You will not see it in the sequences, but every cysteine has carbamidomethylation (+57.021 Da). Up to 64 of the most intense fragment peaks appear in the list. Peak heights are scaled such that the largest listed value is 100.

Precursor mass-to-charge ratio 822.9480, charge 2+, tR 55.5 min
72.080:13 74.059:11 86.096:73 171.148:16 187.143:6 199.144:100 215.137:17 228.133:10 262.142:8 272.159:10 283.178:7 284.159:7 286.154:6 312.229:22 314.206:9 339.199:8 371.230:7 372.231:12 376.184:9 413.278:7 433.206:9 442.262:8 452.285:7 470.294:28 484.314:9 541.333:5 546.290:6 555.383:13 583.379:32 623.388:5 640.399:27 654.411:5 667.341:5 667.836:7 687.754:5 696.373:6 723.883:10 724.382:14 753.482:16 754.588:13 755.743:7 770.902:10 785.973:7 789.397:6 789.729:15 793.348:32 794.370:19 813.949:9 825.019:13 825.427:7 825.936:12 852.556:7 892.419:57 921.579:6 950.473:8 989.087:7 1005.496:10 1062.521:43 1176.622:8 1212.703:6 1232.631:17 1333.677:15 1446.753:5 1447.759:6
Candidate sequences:
  VVITGLGIVSCLGNDK: very high
Molecular formula: C71H125N19O23S | Explained intensity: 76% | Bonds covered: 12 of 15 | Protein's organism: Pseudomonas taiwanensis | Neutral mass: 1643.881 Da
What each peak is:
immonium V	72.08
immonium T	74.06
immonium L/I	86.10
a2	171.15
IT-CO internal	187.14
b2	199.14
IT internal	215.14
GLG internal	228.13
y2	262.14
ITG internal	272.16
b3	312.23
VIT internal	314.21
VITG internal	371.23
y3	376.18
b4	413.28
y4	433.21
b5-H2O	452.29
b5	470.29
y5	546.29
a6	555.38
b6	583.38
b7	640.40
y13++	667.34
y14++	723.88
y14++ isotope	724.38
b8	753.48
y7	793.35
precursor-H2O++	813.95
b9	852.56
y8	892.42
b10-H2O	921.58
y9	1005.50
y10	1062.52
b12	1212.70
y12	1232.63
y13	1333.68
y14	1446.75
y14 isotope	1447.76

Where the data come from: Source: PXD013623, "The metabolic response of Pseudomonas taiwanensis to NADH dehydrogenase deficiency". The sample was sourced from Pseudomonas taiwanensis. Proteolysis was carried out with trypsin. Measurements were performed with 6550 iFunnel Q-TOF LC/MS as the instrument.